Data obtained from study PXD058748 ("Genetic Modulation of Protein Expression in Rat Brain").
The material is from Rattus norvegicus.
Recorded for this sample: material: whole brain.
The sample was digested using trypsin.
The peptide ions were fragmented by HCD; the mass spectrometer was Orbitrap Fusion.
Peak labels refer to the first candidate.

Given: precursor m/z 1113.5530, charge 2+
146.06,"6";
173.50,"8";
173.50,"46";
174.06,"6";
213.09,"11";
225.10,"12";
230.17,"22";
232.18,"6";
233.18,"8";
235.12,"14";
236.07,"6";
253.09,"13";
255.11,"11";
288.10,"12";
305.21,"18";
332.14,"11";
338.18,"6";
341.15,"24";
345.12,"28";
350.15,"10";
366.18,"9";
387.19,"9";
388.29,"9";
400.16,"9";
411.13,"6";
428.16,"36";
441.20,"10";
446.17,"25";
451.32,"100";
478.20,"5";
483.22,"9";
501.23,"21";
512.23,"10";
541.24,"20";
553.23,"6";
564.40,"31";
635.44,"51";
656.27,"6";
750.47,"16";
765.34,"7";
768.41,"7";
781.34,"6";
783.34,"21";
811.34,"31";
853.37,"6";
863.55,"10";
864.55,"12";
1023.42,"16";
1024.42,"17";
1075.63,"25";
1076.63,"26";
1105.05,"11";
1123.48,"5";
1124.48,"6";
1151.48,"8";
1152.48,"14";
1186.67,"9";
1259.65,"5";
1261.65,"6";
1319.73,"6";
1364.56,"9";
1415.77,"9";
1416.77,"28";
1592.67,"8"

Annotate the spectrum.
451.32  y1
564.40  y2
635.44  y3
750.47  y4
863.55  y5
1075.63  y7
1415.77  y10
174.06  b1
288.10  b2
345.12  b3
446.17  b4
811.34  b7
1023.42  b9
1151.48  b10
1186.67  y8-17
428.16  b4-18
541.24  b5-18
656.27  b6-18
146.06  a1
783.34  a7
1123.48  a10
1105.05  parent-17^2+
213.09  internal PD
225.10  internal DH-28
235.12  internal HP
253.09  internal DH
341.15  internal PDQ
350.15  internal DHP
366.18  internal LDH
387.19  internal GTLD
441.20  internal PDLD
478.20  internal HPDQ
512.23  internal PDLDA
553.23  internal PDQPD
305.21  whole tag
1024.42  b9 M+1
1076.63  y7 M+1
1124.48  a10 M+1

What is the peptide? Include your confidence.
{"[Acetyl]-MNGTLDHPDQPDLDAIK[TMTpro]": "99%"}

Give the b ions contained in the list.
b1, b2, b3, b4, b7, b9 and b10.